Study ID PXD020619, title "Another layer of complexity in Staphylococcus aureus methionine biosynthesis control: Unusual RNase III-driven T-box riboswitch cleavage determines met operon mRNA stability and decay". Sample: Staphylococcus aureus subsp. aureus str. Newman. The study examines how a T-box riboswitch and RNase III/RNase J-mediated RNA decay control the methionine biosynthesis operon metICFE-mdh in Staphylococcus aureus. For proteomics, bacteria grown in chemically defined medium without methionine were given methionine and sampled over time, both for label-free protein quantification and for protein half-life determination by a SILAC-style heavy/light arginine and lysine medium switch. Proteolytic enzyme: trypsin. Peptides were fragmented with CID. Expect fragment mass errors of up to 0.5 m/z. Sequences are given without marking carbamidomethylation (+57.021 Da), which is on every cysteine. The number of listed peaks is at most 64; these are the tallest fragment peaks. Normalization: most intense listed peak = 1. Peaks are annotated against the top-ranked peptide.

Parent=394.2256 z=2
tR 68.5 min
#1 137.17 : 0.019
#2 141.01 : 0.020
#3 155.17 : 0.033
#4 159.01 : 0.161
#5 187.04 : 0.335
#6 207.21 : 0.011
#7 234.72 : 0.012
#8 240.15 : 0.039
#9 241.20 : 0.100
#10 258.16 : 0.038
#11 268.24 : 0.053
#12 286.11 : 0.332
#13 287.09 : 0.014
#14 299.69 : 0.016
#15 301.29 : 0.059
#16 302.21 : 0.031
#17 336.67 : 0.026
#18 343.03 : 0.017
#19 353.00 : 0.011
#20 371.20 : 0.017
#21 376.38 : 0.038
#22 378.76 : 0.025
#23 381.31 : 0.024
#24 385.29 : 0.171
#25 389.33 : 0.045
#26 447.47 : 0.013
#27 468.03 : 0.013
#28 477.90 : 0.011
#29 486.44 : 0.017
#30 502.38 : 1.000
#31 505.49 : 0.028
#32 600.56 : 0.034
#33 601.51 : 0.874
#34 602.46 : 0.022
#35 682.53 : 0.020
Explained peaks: 155.17 y1 +K(+8.01), 389.33 y3 +SF, 502.38 y4 +L, 601.51 y5 +V, 301.29 y5^2+, 336.67 y6^2+ +A, 187.04 b2 +DA, 286.11 b3 +V, 268.24 b3-H2O, 381.31 b4-H2O, 159.01 a2, 258.16 a3, 385.29 precursor-H2O^2+, 602.46 y5 isotope
Hits:
1. DAVLSFK(+8.01) - firm
Modified residues: a heavy SILAC label on K7 | Calculated mass: 786.4367 Da | Precursor error: -0.1 ppm | Share of listed intensity explained: 86% | Cleavages seen: 5 of 6 | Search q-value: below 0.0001 | From protein: 5-methyltetrahydropteroyltriglutamate--homocysteine methyltransferase (metE, A6QE38) | Position in protein: 609-615 | Protein's organism: Staphylococcus aureus | Neutral mass: 786.437 Da